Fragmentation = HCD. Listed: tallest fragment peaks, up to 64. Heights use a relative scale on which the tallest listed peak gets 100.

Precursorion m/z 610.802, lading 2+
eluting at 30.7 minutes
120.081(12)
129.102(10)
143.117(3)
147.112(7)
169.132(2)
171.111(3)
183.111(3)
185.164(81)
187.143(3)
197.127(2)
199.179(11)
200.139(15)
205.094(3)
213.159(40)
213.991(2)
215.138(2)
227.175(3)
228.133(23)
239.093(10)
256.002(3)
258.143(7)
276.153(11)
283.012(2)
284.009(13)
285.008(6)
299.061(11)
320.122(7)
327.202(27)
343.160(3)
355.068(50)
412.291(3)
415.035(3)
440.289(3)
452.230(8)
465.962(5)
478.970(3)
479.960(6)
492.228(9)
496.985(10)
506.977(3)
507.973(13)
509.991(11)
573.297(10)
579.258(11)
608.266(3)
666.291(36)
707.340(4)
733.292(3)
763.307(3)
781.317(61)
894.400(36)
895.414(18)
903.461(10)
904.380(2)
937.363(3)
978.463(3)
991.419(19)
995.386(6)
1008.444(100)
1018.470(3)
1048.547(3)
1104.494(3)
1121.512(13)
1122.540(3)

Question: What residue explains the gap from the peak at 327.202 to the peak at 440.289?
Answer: The interval measures 113.087 and matches leucine or isoleucine (L/I), residue mass 113.084.

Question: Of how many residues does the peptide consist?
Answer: The peptide has 11 residues.

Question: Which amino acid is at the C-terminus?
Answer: K, that is, lysine.

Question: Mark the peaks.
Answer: 147.11 -> y1, 276.15 -> y2, 492.23 -> y4, 579.26 -> y5, 666.29 -> y6, 781.32 -> y7, 894.40 -> y8, 1008.44 -> y9, 213.16 -> b2, 327.20 -> b3, 440.29 -> b4, 129.10 -> y1-18, 258.14 -> y2-18, 763.31 -> y7-18, 991.42 -> y9-17, 1104.49 -> y10-17, 185.16 -> a2, 412.29 -> a4, 200.14 -> int. LN-28, 228.13 -> int. LN, 343.16 -> int. NLD

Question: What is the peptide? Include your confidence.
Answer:
1. VLNLDSSTDEK (99%)